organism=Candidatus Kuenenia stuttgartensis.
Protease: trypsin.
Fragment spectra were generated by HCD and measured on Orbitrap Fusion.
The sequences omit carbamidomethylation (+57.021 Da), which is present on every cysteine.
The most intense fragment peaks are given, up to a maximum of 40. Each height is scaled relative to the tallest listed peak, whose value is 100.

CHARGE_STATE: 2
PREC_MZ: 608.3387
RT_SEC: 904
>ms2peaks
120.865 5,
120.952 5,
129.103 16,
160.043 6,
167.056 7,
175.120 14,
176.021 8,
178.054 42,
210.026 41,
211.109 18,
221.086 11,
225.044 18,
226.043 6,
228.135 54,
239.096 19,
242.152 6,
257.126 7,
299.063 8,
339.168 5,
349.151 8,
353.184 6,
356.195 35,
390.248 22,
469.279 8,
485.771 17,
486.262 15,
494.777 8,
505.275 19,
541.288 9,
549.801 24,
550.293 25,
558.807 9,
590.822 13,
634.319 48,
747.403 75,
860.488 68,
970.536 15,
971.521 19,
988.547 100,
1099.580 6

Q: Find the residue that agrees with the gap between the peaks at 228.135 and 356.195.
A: Peak-to-peak difference 128.060; matches glutamine (Q), residue mass 128.059.

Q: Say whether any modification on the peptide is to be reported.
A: No, none to report.

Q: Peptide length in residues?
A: It contains 10 residues.

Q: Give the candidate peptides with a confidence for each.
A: {"VQQLIEDSKR": "confident"}

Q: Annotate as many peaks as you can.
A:
988.547	y8
747.403	y6
860.488	y7
228.135	b2
634.319	y5
356.195	b3
550.293	y9-NH3(2+)
549.801	y9-H2O(2+)
390.248	y3
971.521	y8-NH3
505.275	y4
211.109	b2-NH3
485.771	y8-H2O(2+)
486.262	y8-NH3(2+)
970.536	y8-H2O
175.120	y1
558.807	y9(2+)
494.777	y8(2+)
469.279	b4
257.126	int(QQ)
242.152	int(QL)
1099.580	y9-NH3
339.168	b3-NH3

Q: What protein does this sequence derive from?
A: Ribonuclease Y (rny, Q1PVG9, Kuenenia stuttgartiensis), residues 38 to 47.

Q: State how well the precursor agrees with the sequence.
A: Theory gives m/z 608.3382; the error is then +0.8 ppm.

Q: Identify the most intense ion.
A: The ion at m/z 988.547 is y8, corresponding to the last 8 residues (QLIEDSKR), charge 1+.